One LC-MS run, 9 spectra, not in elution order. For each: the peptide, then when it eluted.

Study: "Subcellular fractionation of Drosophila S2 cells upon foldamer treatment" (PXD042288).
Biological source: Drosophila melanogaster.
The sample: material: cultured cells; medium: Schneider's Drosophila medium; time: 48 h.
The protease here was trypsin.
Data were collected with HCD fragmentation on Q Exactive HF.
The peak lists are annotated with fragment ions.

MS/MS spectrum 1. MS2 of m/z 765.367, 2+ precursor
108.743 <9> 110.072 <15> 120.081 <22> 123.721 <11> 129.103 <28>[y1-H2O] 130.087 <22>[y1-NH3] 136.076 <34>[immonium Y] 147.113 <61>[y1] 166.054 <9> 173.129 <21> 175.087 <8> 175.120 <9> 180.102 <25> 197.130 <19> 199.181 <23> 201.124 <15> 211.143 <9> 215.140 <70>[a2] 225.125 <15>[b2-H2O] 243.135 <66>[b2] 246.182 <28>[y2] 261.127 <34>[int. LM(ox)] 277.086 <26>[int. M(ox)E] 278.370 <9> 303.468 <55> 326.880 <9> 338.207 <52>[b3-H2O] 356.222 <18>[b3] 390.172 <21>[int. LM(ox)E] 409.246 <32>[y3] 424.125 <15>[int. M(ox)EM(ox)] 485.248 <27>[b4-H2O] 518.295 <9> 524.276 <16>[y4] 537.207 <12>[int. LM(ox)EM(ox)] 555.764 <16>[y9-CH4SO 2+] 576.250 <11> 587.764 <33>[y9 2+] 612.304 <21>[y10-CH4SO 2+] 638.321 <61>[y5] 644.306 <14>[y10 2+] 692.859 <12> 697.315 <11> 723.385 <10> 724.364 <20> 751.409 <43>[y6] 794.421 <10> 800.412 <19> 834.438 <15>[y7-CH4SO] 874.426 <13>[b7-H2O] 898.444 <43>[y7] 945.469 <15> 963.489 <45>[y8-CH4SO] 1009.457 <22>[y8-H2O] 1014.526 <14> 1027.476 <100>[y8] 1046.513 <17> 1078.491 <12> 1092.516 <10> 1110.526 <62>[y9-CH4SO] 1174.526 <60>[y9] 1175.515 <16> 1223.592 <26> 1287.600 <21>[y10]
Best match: ELLM(ox)EM(ox)INDYVK (confident, 99%)
Retention time: 50.5 min

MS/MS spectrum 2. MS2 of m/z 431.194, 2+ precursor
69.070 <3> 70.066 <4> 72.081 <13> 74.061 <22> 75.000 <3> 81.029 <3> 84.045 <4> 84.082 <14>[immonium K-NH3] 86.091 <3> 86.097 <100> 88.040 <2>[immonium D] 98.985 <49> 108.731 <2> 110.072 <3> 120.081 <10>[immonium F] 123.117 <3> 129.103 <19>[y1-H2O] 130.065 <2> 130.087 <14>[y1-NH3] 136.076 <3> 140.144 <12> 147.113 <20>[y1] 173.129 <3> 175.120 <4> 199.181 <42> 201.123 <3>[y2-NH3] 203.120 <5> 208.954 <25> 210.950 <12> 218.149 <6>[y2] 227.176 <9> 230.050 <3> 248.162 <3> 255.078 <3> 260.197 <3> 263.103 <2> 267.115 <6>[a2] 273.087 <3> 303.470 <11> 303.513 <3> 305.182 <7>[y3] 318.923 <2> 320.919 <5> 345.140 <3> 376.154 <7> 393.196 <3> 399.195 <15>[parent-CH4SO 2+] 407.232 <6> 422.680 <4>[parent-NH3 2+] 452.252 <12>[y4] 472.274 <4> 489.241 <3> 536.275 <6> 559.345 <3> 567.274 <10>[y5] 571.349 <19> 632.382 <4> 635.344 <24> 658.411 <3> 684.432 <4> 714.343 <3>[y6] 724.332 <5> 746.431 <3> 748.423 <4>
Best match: M(ox)FDFSAK (confident, 99%)
Likely interfering peptide: IIVEM(ox)IK, charge 2, m/z 431.26; its peaks: b2 227.176, y2 260.197, y3 407.232, y4 536.275, y5 635.344, y6 748.423
Retention time: 36.2 min

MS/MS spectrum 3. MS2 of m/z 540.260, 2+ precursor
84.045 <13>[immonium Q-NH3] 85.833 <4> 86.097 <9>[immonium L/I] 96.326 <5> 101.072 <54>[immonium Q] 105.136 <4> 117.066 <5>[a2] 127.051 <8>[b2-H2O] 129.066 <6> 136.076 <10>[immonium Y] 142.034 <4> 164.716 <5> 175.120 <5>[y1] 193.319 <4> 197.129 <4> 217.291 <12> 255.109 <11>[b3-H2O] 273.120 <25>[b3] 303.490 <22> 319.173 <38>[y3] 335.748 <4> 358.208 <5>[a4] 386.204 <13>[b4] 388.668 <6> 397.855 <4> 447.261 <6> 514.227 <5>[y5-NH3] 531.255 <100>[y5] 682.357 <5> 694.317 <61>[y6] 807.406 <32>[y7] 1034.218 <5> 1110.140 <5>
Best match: GSQLYPDGSR (confident, 99%)
Retention time: 29.0 min

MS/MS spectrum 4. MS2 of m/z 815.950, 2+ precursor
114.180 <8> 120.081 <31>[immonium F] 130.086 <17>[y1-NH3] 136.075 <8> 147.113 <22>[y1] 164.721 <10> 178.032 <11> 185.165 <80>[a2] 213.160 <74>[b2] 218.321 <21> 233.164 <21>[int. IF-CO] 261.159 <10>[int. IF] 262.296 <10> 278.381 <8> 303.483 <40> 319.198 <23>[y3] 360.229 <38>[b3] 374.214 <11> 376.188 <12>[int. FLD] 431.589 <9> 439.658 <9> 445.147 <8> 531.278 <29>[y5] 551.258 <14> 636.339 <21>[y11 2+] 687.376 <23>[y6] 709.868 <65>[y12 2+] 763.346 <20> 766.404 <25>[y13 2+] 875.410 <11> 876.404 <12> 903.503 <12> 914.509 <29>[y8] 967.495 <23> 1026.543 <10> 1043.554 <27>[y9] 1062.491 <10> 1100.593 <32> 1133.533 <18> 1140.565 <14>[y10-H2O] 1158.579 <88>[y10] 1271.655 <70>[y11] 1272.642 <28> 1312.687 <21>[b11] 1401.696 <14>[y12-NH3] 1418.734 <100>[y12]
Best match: VIFLDENLRPDTAK (probable, 90%)
Retention time: 47.5 min

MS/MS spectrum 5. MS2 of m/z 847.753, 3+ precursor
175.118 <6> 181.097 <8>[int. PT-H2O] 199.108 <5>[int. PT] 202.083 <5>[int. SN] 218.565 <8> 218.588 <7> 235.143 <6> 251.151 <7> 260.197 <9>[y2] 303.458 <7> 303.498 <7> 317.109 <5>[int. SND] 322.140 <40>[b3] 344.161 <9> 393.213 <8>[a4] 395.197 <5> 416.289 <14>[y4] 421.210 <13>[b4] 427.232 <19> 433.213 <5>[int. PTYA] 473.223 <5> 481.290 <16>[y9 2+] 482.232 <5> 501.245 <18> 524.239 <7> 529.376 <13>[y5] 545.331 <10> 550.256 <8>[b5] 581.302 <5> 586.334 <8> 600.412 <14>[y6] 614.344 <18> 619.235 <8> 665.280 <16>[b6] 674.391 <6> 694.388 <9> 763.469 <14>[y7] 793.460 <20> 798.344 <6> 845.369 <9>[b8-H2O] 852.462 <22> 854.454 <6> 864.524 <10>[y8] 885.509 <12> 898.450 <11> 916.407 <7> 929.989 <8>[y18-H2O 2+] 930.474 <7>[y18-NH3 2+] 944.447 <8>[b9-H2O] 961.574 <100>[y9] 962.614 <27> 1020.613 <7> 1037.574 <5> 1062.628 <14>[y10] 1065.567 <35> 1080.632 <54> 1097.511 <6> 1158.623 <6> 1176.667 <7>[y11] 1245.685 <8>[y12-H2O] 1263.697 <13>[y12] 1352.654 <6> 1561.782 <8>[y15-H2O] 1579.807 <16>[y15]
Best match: TGYVEDPTVSNDSNTPTYALGVLK (confident, 99%)
Retention time: 55.4 min

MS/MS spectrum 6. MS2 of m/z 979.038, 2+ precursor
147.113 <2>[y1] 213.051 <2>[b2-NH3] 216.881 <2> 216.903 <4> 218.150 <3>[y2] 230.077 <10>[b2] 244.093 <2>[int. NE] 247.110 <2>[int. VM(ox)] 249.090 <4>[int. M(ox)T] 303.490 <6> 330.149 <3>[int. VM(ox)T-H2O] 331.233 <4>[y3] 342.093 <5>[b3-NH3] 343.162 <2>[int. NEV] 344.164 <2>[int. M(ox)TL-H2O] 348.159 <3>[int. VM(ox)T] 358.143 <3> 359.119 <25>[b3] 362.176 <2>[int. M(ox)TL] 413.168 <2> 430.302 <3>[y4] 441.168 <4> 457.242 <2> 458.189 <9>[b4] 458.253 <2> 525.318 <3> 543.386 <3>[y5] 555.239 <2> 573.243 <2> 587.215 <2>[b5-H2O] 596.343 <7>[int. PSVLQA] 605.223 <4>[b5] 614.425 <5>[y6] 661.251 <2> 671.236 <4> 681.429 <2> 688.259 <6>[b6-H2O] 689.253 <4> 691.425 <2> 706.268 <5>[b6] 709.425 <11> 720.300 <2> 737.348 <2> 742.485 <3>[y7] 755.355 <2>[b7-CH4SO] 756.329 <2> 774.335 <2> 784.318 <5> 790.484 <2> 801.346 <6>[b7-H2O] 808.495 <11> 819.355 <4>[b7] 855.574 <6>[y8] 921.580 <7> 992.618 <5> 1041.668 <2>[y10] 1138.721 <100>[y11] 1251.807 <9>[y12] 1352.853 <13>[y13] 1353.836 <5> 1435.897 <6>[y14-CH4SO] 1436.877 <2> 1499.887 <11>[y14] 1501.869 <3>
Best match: DNEVM(ox)TLPSVLQALVLAK (confident, 99%)
Retention time: 64.7 min

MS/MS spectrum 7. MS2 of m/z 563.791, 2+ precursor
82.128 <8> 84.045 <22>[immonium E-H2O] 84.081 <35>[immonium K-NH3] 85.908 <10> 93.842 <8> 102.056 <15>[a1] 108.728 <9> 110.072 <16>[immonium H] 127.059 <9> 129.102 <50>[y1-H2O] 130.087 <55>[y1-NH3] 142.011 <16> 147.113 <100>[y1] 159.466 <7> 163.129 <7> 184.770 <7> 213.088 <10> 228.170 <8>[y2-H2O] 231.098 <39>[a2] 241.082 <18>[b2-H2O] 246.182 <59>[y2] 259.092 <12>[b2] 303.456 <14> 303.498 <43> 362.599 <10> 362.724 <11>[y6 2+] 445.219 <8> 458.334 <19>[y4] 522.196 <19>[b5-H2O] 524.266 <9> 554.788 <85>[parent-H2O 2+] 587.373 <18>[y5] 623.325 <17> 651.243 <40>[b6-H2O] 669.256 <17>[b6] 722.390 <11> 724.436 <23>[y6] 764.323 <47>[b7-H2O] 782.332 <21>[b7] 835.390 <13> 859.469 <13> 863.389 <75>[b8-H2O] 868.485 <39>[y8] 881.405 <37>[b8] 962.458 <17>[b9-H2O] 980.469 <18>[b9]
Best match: EEGSHELVVK (confident, 99%)
Retention time: 26.5 min

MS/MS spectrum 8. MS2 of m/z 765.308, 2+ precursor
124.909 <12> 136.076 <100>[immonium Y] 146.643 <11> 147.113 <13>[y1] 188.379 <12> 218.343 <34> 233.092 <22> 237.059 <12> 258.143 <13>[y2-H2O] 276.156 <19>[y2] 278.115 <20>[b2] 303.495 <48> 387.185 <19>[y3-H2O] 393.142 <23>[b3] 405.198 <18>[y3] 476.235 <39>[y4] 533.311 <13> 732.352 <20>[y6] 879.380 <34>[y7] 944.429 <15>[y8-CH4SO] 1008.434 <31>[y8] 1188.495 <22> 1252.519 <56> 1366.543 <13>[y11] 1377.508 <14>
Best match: YNDEEM(ox)QQAEEK (confident, 99%)
Retention time: 23.8 min

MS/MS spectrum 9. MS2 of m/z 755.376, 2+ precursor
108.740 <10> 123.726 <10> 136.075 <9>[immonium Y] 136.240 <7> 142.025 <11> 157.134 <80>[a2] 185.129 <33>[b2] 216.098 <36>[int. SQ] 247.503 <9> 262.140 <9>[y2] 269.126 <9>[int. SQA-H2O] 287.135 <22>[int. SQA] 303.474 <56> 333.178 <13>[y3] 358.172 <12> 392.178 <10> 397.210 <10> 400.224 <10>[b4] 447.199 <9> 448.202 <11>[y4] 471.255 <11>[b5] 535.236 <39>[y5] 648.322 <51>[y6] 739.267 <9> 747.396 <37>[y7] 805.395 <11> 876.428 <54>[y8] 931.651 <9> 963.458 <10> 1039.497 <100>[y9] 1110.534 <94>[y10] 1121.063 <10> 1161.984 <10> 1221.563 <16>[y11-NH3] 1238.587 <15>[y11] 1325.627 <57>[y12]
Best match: AISQAYEVLSDADK (confident, 99%)
Retention time: 47.8 min